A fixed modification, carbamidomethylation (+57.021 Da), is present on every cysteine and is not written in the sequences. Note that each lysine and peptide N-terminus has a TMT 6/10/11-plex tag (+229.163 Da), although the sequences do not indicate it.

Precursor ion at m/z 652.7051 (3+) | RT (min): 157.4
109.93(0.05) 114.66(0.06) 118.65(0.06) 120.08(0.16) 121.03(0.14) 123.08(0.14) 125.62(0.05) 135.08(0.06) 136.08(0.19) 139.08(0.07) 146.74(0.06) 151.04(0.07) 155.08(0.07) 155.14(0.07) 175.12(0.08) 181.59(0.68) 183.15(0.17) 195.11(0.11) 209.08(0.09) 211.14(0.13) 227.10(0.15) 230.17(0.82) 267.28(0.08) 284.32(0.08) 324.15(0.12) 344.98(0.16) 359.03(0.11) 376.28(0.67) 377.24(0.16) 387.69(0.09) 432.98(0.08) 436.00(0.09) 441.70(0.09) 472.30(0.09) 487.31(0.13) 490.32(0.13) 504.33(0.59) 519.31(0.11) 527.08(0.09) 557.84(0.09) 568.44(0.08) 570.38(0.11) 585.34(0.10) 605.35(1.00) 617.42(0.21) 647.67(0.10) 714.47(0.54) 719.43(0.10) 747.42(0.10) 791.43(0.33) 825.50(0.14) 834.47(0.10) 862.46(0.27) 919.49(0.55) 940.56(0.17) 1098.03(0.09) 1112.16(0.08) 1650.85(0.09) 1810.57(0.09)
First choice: FLDWAGPPEPLQK
How sure: 0.99
Other contenders: none close
Mods: only the fixed ones
Molecular formula: C88[13C]8H144N18[15N]2O23
Theoretical neutral mass: 1955.0922 Da
Precursor error: +0.6 ppm
Bonds covered: 11 of 12
Observed mass: 1955.093 Da
Order not shown by the fragments: P8-E9
Assigned peaks:
* 376.28 = y1
* 504.33 = y2
* 617.42 = y3
* 714.47 = y4
* 940.56 = y6
* 519.31 = y7 2+
* 377.24 = b1
* 490.32 = b2
* 605.35 = b3
* 791.43 = b4
* 862.46 = b5
* 919.49 = b6
* 487.31 = y2-NH3
* 825.50 = y5-H2O
* 834.47 = a5
* 155.08 = int. GP
* 183.15 = int. PL-CO
* 195.11 = int. PP
* 211.14 = int. PL
* 227.10 = int. PE
* 324.15 = int. PPE
* 120.08 = imm(F)
* 230.17 = whole tag

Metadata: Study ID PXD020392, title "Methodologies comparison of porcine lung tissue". Sample: Sus scrofa domesticus. Sample details: material: lung tissue; tmt mix: control and hydrogen sulfide inhalation lung samples; fraction: fraction 4. Proteins were cut into peptides with trypsin. The peptide ions were fragmented by HCD; the mass spectrometer was Orbitrap Fusion Lumos.